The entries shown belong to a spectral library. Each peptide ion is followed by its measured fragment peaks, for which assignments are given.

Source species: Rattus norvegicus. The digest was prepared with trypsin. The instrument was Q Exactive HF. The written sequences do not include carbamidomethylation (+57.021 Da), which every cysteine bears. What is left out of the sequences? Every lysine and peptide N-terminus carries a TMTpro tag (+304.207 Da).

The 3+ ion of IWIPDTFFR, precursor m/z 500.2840
115.086 0.018
120.081 0.099 [Imm-F]
158.092 0.038 [y1-NH3]
159.092 0.209 [Imm-W]
167.081 0.027
175.119 0.136 [y1]
185.092 0.076 [int PD-CO]
187.086 0.097
190.097 0.024
194.092 0.050
195.655 0.021
212.103 0.060
213.087 0.108 [int PD]
221.128 0.028 [int TF-CO]
230.170 0.022
233.180 0.017
249.123 0.024 [int TF]
267.149 0.023
296.124 0.036 [int PDT-H2O]
305.161 0.104 [y2-NH3]
305.214 0.140 [intact tag]
314.135 0.090 [int PDT]
322.187 0.041 [y2]
323.135 0.072
340.161 0.047
346.140 0.028
348.257 0.029
390.303 0.263 [a1]
415.197 0.020
417.295 0.023
418.298 1.000 [b1]
433.208 0.031
443.192 0.019
452.229 0.035 [y3-NH3]
461.203 0.028 [int PDTF]
465.245 0.018
469.255 0.064 [y3]
475.320 0.067
487.320 0.031
519.346 0.019
526.277 0.039
547.341 0.136
553.274 0.019 [y4-NH3]
560.385 0.066
564.366 0.030
570.303 0.554 [y4]
576.382 0.187 [a2]
580.277 0.025
588.404 0.042
604.377 0.807 [b2]
616.362 0.031
633.389 0.039
644.357 0.021
661.384 0.284
667.320 0.048 [y5-H2O]
668.306 0.025 [y5-NH3]
685.330 0.446 [y5]
689.467 0.044 [a3]
717.462 0.096 [b3]
738.356 0.023
764.372 0.061 [y6-H2O]
765.357 0.057 [y6-NH3]
782.383 0.987 [y6]
872.478 0.018
Confidence in the match: 0.90
Other possibilities: LWIPDTFFR 0.10

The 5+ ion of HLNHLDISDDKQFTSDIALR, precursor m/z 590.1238
110.071 0.532 [Imm-H]
120.081 0.593 [Imm-F]
136.076 0.098
158.092 0.051 [y1-NH3]
175.119 0.208 [y1]
201.123 0.073 [int IS]
230.170 0.106
233.180 0.080
271.176 0.050 [y2-NH3]
305.214 0.526 [intact tag]
323.225 0.108
359.240 0.138 [y3]
388.288 0.402
433.273 0.066
442.273 0.167 [b1]
451.320 0.218
472.324 0.309 [y4]
547.336 0.055
555.357 0.110 [b2]
562.350 0.199
587.351 0.146 [y5]
661.384 0.069
669.400 0.365 [b3]
674.385 0.372 [y6]
750.396 0.061 [int SDDK]
761.437 0.107
775.430 0.291 [y7]
778.464 0.301 [a4]
789.431 0.054 [b4-NH3]
806.459 0.339 [b4]
878.456 0.092
891.548 0.074 [a5]
919.543 0.113 [b5]
922.499 0.166 [y8]
931.435 0.059
1017.543 0.162 [b6-NH3]
1028.452 0.123
1031.463 0.093
1034.570 1.000 [b6]
1058.460 0.074
1091.573 0.119
1119.659 0.060 [a7]
1147.653 0.105 [b7]
1157.496 0.053
1161.507 0.055
1188.589 0.184
1216.677 0.063 [b8-H2O]
1234.685 0.056 [b8]
1289.637 0.060
1317.633 0.088
1335.642 0.096
1429.652 0.113
1437.681 0.131
1447.673 0.259
1453.697 0.129
1455.699 0.057
1456.701 0.106
1464.737 0.124 [b10]
1589.794 0.097
1592.804 0.140
1607.808 0.479
1611.815 0.257
1749.931 0.054
1897.042 0.103 [b11]
Confidence in the match: 0.99